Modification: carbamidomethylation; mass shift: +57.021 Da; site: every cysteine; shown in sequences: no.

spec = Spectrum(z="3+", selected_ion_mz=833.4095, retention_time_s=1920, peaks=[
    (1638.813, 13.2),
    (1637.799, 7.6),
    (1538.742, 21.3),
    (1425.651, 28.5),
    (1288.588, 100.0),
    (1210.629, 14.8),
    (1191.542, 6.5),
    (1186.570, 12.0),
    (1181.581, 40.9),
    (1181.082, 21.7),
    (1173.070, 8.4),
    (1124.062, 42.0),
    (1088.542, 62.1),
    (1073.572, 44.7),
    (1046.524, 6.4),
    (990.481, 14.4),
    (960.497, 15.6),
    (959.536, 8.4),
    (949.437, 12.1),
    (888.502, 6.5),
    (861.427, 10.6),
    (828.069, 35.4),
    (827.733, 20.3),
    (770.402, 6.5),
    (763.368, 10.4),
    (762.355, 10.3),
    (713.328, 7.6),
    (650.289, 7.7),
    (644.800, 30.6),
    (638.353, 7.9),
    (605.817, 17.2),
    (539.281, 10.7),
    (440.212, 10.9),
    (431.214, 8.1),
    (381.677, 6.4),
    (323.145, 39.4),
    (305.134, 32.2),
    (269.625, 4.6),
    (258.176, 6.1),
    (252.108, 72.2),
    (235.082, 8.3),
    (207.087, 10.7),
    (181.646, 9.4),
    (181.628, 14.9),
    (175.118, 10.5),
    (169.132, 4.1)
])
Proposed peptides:
- HNAPVNEVVIHPNQGELISCDR [0.99]
Formula: C105H168N34O35S
Mass error: -2.6 ppm
Cleavages seen: 14 of 21
Residues the ladder does not order: P4-V5, N6-E7, N13-Q14, G15-E16, I18-D21
Ion assignments: 175.118 y1 | 235.082 b2-17 | 252.108 b2 | 305.134 b3-18 | 323.145 b3 | 381.677 b7(2+) | 431.214 b8(2+) | 440.212 int(PVNE) | 539.281 int(PVNEV) | 605.817 b11(2+) | 638.353 int(PVNEVV) | 644.800 y11(2+) | 650.289 y5 | 713.328 y12(2+) | 762.355 b7 | 763.368 y6 | 827.733 p-17(3+) | 828.069 p-17(3+)+i | 861.427 b8 | 949.437 y8 | 960.497 b9 | 990.481 y17(2+) | 1073.572 b10 | 1088.542 y19(2+) | 1124.062 y20(2+) | 1181.082 y21(2+) | 1181.581 y21(2+)+i | 1191.542 y10 | 1210.629 b11 | 1288.588 y11 | 1425.651 y12 | 1538.742 y13 | 1637.799 y14 | 1638.813 y14+i

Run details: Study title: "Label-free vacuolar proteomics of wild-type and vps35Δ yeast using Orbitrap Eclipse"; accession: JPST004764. The specimen is from Saccharomyces cerevisiae. Sample conditions: strain: BY4741; material: isolated vacuoles; genotype: vps35 deletion; time: stationary phase. Protease for the digest: trypsin. The peptide ions were fragmented by HCD; the mass spectrometer was Orbitrap Eclipse.